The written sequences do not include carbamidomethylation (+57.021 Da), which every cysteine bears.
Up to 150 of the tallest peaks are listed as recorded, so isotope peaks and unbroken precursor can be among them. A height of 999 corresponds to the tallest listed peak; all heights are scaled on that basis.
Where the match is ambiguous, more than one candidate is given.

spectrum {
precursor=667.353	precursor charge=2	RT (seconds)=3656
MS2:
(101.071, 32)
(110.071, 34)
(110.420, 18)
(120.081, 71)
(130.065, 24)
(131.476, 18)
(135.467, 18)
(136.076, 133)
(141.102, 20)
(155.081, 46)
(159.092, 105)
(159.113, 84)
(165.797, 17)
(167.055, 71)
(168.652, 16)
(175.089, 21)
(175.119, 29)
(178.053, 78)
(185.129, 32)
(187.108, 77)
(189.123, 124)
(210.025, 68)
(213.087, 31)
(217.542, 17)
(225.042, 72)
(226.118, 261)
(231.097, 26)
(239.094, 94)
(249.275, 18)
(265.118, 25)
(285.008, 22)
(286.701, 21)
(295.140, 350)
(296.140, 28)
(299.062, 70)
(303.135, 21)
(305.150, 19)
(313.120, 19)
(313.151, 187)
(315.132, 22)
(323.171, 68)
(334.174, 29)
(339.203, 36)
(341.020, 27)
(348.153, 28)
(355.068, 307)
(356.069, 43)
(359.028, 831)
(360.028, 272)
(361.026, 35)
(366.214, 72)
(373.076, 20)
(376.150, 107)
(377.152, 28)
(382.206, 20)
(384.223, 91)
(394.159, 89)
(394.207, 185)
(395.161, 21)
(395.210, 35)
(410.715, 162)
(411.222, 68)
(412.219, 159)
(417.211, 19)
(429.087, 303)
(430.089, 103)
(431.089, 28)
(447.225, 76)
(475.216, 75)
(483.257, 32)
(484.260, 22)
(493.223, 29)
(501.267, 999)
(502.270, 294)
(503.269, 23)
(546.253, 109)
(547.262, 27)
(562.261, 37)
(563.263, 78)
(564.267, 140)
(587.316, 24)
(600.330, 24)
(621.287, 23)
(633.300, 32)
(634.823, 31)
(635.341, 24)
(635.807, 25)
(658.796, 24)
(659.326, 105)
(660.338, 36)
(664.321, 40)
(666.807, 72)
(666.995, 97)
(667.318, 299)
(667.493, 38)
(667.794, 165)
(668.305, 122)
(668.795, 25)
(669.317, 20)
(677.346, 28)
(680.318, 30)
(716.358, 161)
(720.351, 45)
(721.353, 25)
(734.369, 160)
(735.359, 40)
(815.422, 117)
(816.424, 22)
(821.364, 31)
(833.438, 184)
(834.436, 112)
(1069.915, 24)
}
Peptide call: ETYVALGVPGASVA
Estimated probability: 0.99
Formula: C60H96N14O20
Calculated mass: 1332.6925 Da
Bond coverage: 8 of 13
Protein match: C-phycocyanin beta subunit (cpcB, Q54714)
Position in protein: 115-128
Species: Synechocystis sp.
Specificity: one end was not made by the enzyme
Order taken from the database: E1-T2, P9-S12, V13-A14
Labelled peaks: 189.123 [y2] | 501.267 [y6] | 600.330 [y7] | 231.097 [b2] | 394.159 [b3] | 493.223 [b4] | 564.267 [b5] | 677.346 [b6] | 734.369 [b7] | 833.438 [b8] | 483.257 [y6-H2O] | 213.087 [b2-H2O] | 376.150 [b3-H2O] | 475.216 [b4-H2O] | 546.253 [b5-H2O] | 716.358 [b7-H2O] | 815.422 [b8-H2O] | 226.118 [internal PGA] | 313.151 [internal PGAS] | 334.174 [internal YVA] | 412.219 [internal PGASV] | 136.076 [Y immonium] | 377.152 [b3-H2O 13C] | 395.161 [b3 13C] | 502.270 [y6 13C] | 503.269 [y6 13C2] | 547.262 [b5-H2O 13C] | 816.424 [b8-H2O 13C] | 834.436 [b8 13C]

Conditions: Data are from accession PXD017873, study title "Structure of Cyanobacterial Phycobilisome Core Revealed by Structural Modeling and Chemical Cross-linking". Sampled organism(s): Synechocystis sp. PCC 6803 substr. GT-S. Sample conditions: treatment: BS3 chemical cross-linking. Cleaved with trypsin. Measurements were performed with Q Exactive HF as the instrument.